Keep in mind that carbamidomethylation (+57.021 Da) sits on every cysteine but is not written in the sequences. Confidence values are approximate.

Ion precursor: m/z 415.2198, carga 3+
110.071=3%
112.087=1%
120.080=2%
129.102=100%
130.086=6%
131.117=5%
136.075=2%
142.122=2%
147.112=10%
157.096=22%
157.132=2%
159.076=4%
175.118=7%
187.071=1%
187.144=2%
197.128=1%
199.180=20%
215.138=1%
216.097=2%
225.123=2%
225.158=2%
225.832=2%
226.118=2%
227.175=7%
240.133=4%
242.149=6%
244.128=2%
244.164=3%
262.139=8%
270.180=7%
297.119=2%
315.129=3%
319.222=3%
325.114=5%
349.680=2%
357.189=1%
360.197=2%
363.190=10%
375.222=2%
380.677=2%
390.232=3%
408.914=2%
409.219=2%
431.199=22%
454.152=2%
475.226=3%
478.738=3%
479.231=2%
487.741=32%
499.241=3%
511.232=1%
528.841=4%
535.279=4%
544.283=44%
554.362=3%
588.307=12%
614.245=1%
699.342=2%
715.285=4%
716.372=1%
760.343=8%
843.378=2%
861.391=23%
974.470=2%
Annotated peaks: 129.102: a2; 130.086: y1-NH3; 147.112: y1; 157.096: b2; 187.144: int LT-CO; 197.128: int LT-H2O; 199.180: int LL-CO; 215.138: int LT; 227.175: int LL; 244.128: y2-H2O; 262.139: y2; 270.180: b3; 363.190: y10+++; 380.677: y7++; 390.232: y3; 409.219: precursor-H2O+++; 431.199: y8++; 478.738: y9-H2O++; 479.231: y9-NH3++; 487.741: y9++; 535.279: y10-H2O++; 544.283: y10++; 760.343: y7; 843.378: y8-H2O; 861.391: y8; 974.470: y9
Candidates: {"GVLLTD[Dehydrated]GSEKDK": "weak", "GVLLTDGS[Dehydrated]EKDK": "very weak", "GVLLTDGSE[Dehydrated]KDK": "very weak"}
Localization is not certain.
Protein match: SWI/SNF-related matrix-associated actin-dependent regulator of chromatin subfamily A member 4 (SMARCA4, P51532)
Taxon: Homo sapiens

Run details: Biological source: Homo sapiens. The peptides come from proteins digested with trypsin. MS instrument: Q Exactive | fragmentation: HCD.